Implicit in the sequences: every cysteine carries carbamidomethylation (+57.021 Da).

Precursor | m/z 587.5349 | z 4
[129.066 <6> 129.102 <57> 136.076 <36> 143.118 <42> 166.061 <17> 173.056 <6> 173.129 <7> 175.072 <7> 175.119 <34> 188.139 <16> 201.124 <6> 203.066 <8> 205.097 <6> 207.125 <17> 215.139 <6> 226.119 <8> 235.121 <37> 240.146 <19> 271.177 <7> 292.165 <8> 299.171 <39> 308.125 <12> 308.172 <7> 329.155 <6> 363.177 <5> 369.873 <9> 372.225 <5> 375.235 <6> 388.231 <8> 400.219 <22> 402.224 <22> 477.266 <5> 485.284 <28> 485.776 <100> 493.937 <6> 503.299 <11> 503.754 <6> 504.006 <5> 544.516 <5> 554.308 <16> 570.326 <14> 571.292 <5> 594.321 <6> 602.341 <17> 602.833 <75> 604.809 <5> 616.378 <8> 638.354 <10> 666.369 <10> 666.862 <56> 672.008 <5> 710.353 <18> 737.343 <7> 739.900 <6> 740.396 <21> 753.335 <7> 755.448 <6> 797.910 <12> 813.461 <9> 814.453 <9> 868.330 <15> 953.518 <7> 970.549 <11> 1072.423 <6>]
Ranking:
  GDYKDSSDFGAPHPQVQ[Deamidated]SVRR	about even, 50%
  GDYKDSSDFGAPHPQ[Deamidated]VQSVRR	less likely, 35%
The doubt is over which residue is modified.
Protein: Beta-crystallin B2 (CRYBB2, P43320)
Position in protein: 169-189
Organism: Homo sapiens
Observed mass: 2346.110 Da
Fragment annotation for the first candidate: y1 175.119, y8 970.549, y8^2+ 485.776, y9^2+ 554.308, y9^3+ 369.873, y10^2+ 602.833, y10^3+ 402.224, y11^2+ 638.354, y12^2+ 666.862, y13^2+ 740.396, y13^3+ 493.937, y14^2+ 797.910, y18^4+ 503.754, b2 173.056, b8 868.330, b10 1072.423, y8-NH3 953.518, y8-NH3^2+ 477.266, y10-NH3^2+ 594.321, a3 308.125, GA internal 129.066, SS internal 175.072, DS internal 203.066, FG internal 205.097, PH-CO internal 207.125, PQ internal 226.119, PH internal 235.121, YK internal 292.165, HPQ internal 363.177, immonium Y 136.076, y18^4+ iso1 504.006

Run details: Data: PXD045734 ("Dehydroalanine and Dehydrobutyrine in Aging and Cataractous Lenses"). Sample: Homo sapiens. Sample details: material: lens fiber cells; extract: urea-insoluble fraction; lens region: outer nucleus. The digestion used trypsin. Instrument and fragmentation method: Q Exactive, HCD.